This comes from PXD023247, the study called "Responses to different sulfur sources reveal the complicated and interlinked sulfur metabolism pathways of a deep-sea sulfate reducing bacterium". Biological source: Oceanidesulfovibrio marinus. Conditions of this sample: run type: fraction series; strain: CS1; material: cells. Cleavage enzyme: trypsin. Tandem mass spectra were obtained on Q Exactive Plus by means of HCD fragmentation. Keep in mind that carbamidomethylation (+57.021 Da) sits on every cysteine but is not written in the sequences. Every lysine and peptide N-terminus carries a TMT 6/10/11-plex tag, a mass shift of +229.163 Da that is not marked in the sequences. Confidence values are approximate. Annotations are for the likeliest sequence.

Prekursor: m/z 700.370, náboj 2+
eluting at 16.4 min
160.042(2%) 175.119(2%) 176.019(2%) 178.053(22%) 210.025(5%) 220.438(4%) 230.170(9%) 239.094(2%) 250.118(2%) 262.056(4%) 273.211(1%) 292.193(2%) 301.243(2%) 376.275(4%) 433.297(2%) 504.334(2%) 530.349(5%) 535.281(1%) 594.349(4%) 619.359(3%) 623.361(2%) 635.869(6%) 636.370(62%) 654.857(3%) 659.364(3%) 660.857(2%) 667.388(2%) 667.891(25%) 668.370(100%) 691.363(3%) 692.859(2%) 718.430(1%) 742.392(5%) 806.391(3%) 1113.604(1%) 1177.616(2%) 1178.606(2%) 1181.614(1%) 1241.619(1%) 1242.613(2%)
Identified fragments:
230.170 whole tag
376.275 y_1
530.349 y_3-64
594.349 y_3
668.370 parent-64^2
691.363 b_5
742.392 b_6-64
806.391 b_6
Candidate peptides:
- GM[+15.9949]GSIDAM[+15.9949]K - probable, 90%
Modified residues: oxidation on M2 and oxidation on M8 | Formula: C52[13C]8H104N12[15N]2O19S2 | Calculated mass: 1398.7253 Da | Explained intensity: 44% | Bonds covered: 3 of 8 | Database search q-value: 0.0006 | Organism: Oceanidesulfovibrio marinus | Observed mass: 1398.725 Da | Order taken from the database: G1-I5, A7-M8